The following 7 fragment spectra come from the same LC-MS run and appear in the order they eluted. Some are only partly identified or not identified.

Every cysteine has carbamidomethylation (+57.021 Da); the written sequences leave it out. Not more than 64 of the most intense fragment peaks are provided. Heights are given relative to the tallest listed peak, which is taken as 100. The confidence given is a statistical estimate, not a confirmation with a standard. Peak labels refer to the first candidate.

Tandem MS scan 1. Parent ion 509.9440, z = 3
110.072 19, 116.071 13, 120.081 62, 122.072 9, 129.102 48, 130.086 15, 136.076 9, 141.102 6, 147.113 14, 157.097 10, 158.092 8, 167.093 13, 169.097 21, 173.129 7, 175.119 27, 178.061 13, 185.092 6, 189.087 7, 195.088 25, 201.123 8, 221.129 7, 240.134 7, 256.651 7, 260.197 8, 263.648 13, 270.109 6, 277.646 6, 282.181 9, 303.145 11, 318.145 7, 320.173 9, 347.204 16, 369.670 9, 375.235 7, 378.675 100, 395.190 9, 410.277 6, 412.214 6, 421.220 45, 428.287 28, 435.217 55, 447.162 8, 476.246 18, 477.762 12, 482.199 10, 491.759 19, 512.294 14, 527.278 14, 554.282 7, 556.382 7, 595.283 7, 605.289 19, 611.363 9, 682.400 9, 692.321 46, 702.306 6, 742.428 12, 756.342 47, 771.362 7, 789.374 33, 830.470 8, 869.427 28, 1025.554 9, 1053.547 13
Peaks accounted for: 147.113 (y_1 +K), 260.197 (y_2 +I), 428.287 (y_4 +PA), 556.382 (y_5 +K), 195.088 (b_2 +GH), 482.199 (b_5 +GTE), 595.283 (b_6 +L), 129.102 (y_1-H2O), 130.086 (y_1-NH3), 410.277 (y_4-H2O), 167.093 (a_2), 110.072 (Imm-H), 120.081 (Imm-F)
Best hit: GHGTELTFEKPAIK
Certainty: 0.95
Other possibilities: none close
Explained intensity: 25%
Cleavages seen: 7 of 13

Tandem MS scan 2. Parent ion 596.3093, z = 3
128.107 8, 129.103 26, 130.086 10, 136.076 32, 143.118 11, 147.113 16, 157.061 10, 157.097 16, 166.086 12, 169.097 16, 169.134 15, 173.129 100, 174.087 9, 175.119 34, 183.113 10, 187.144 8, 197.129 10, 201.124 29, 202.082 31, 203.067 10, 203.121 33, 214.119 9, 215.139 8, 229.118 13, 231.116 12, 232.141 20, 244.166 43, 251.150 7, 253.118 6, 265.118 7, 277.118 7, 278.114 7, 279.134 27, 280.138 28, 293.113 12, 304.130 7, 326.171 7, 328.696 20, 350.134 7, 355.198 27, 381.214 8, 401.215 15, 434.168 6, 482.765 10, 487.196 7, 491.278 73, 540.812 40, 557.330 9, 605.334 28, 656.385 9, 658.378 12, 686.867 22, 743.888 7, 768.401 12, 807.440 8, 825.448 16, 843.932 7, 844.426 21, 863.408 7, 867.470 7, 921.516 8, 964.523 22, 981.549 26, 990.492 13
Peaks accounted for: 175.119 (y_1 +R), 401.215 (y_3 +PE), 656.385 (y_5 +VR), 328.696 (y_5++), 981.549 (y_8 +PVE), 491.278 (y_8++), 540.812 (y_9++ +V), 605.334 (y_10++ +Q[Deamidated]), 686.867 (y_11++ +Y), 743.888 (y_12++ +N), 844.426 (y_15++ +GGS), 157.097 (b_2 +VG), 214.119 (b_3 +G), 768.401 (y_6-NH3), 867.470 (y_7-NH3), 964.523 (y_8-NH3), 482.765 (y_8-NH3++), 129.103 (a_2), 202.082 (int GGS), 326.171 (int Q[Deamidated]VP), 136.076 (Imm-Y)
Best hit: VGGSNYQ[Deamidated]VPVEVRPER
Certainty: 0.98
Other possibilities: none close
Explained intensity: 42%
Cleavages seen: 11 of 15

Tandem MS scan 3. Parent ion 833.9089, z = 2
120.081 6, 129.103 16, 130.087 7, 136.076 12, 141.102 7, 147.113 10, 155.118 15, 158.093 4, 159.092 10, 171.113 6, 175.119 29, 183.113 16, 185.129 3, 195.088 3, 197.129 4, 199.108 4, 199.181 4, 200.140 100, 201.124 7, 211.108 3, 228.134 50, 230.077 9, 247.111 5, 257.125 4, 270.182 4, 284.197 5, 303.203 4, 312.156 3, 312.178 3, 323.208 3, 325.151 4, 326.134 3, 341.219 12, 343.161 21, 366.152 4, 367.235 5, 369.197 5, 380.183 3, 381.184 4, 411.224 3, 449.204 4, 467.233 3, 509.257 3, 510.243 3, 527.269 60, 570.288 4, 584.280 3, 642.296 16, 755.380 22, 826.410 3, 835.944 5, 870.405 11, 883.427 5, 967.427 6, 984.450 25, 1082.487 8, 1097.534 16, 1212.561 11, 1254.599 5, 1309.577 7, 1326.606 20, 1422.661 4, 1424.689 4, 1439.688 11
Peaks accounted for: 175.119 (y_1 +R), 312.178 (y_2 +H), 369.197 (y_3 +G), 527.269 (y_5 +GT), 642.296 (y_6 +D), 755.380 (y_7 +I), 870.405 (y_8 +D), 984.450 (y_9 +N), 1097.534 (y_10 +I), 1212.561 (y_11 +D), 1326.606 (y_12 +N), 1439.688 (y_13 +I), 228.134 (b_2 +NI), 341.219 (b_3 +I), 570.288 (b_5 +ND), 158.093 (y_1-NH3), 509.257 (y_5-H2O), 510.243 (y_5-NH3), 967.427 (y_9-NH3), 1309.577 (y_12-NH3), 1422.661 (y_13-NH3), 211.108 (b_2-NH3), 323.208 (b_3-H2O), 200.140 (a_2), 195.088 (int GH), 230.077 (int ND), 343.161 (int IND)
Best hit: NIINDINDIDGTGHR
Certainty: 0.99
Other possibilities: none close
Explained intensity: 68%
Cleavages seen: 12 of 14

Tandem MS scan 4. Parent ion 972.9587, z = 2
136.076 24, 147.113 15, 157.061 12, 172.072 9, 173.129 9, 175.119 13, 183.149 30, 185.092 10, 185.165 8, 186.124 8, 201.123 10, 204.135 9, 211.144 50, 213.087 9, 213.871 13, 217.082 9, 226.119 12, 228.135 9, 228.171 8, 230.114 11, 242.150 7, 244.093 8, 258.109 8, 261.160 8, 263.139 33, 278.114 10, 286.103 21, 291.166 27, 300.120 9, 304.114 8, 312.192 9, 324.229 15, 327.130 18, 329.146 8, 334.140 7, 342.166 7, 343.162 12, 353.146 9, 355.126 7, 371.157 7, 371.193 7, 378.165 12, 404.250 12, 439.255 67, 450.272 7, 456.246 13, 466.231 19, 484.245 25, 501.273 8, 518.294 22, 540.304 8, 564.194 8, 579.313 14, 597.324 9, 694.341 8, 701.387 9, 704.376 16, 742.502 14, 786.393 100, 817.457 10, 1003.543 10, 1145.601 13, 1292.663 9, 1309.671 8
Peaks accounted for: 147.113 (y_1 +K), 291.166 (y_3 +GS), 404.250 (y_4 +I), 518.294 (y_5 +N), 704.376 (y_6 +W), 817.457 (y_7 +L), 1145.601 (y_10 +AEQ), 1292.663 (y_11 +F), 304.114 (b_3 +SSE), 157.061 (b_2-H2O), 286.103 (b_3-H2O), 564.194 (b_5-NH3), 329.146 (int AEQ), 371.193 (int EQL), 136.076 (Imm-Y)
Best hit: SSEYNAFAEQLWNIGSK isolated at M+1
Certainty: 0.85
Other possibilities: SSEYN[Deamidated]AFAEQLWNIGSK (confidence 0.15)
Explained intensity: 22%
Cleavages seen: 9 of 16

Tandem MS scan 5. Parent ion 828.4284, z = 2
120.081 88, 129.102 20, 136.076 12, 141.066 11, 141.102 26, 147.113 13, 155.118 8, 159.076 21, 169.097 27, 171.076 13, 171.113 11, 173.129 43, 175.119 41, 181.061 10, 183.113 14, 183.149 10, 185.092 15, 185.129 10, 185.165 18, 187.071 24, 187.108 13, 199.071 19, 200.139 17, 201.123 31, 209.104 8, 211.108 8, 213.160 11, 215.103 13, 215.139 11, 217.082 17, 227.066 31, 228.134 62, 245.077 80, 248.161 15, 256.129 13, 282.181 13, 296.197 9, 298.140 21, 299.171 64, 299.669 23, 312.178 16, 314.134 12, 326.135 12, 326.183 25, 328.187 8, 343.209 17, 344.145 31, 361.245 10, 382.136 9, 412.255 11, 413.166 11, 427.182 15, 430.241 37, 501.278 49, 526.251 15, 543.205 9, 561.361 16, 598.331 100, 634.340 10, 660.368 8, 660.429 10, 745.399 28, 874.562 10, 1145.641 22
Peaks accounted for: 147.113 (y_1 +K), 248.161 (y_2 +T), 361.245 (y_3 +L), 561.361 (y_5 +SL), 660.429 (y_6 +V), 874.562 (y_8 +TL), 187.071 (b_2 +GE), 129.102 (y_1-H2O), 159.076 (a_2), 136.076 (Imm-Y)
Best hit: GESTEDYTLVSLLTK
Certainty: 0.80
Other possibilities: none close

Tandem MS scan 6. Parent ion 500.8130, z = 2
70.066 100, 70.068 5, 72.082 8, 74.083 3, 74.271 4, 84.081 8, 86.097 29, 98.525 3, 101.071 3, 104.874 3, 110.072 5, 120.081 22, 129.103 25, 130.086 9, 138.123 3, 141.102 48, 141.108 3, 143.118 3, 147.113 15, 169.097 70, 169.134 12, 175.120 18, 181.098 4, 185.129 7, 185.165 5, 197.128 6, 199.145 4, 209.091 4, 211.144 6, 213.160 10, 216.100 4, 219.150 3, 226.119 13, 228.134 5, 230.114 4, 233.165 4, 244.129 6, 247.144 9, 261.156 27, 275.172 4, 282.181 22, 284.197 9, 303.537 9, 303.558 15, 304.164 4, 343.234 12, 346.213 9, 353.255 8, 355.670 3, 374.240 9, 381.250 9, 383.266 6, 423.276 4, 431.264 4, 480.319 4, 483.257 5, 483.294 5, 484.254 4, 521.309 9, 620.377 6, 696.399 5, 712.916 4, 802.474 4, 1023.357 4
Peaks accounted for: 147.113 (y_1 +K), 261.156 (y_2 +N), 374.240 (y_3 +L), 521.309 (y_4 +F), 620.377 (y_5 +V), 169.097 (b_2 +PA), 282.181 (b_3 +L), 381.250 (b_4 +V), 480.319 (b_5 +V), 129.103 (y_1-H2O), 130.086 (y_1-NH3), 244.129 (y_2-NH3), 141.102 (a_2), 353.255 (a_4), 185.129 (int AL), 185.165 (int LV-CO), 199.145 (int VV), 213.160 (int LV), 219.150 (int VF-CO), 228.134 (int LN), 247.144 (int VF), 284.197 (int ALV), 346.213 (int VVF), 383.266 (int ALVV), 70.066 (Imm-P), 72.082 (Imm-V), 84.081 (Imm-K-NH3), 86.097 (Imm-L/I), 120.081 (Imm-F)
Best hit: PALVVFLNK
Certainty: 0.99
Other possibilities: none close
Explained intensity: 72%
Cleavages seen: 7 of 8

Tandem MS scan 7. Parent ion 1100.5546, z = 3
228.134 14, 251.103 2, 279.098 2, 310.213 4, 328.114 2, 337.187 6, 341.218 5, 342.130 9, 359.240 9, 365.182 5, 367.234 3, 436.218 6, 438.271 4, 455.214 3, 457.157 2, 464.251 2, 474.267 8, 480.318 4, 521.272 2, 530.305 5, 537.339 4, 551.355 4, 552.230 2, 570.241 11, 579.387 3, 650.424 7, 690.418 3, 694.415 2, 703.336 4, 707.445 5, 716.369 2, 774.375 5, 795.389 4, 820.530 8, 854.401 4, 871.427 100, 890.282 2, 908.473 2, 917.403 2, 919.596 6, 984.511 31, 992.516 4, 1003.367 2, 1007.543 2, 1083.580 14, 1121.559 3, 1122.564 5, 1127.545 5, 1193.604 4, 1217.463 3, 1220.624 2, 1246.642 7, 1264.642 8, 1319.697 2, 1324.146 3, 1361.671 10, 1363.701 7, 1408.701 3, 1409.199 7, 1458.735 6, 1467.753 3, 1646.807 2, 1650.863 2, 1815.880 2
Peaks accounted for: 530.305 (y_4), 716.369 (y_6 +AD), 992.516 (y_8 +YL), 1121.559 (y_9 +E), 1220.624 (y_10 +V), 1319.697 (y_11 +V), 1646.807 (y_14 +PDD), 1408.701 (y_25++), 365.182 (b_4-H2O), 464.251 (b_5-H2O), 521.272 (b_6-H2O), 328.114 (int PDD), 1122.564 (y_9 iso1), 1409.199 (y_25++ iso1)
Best hit: EPGVVGLSIGTRPDCLPDDVVEYLADLNQR isolated at M+2
Certainty: 0.90
Other possibilities: none close
Explained intensity: 11%
Cleavages seen: 8 of 29

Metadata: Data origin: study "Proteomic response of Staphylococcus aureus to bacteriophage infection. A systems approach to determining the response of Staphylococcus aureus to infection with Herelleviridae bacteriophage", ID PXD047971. organism=Staphylococcus aureus. Cells were lysed with lysostaphin and deoxycholate, reduced with TCEP, alkylated with chloroacetamide, precipitated with chloroform-methanol, digested with trypsin and desalted on C18. Analysis was by nanoLC reversed-phase C18 on a Q Exactive HF-X with nano-ESI. Recorded for this sample: strain: SA191REV (sequence type 239); material: cells; medium: LB. The peptides come from proteins digested with trypsin.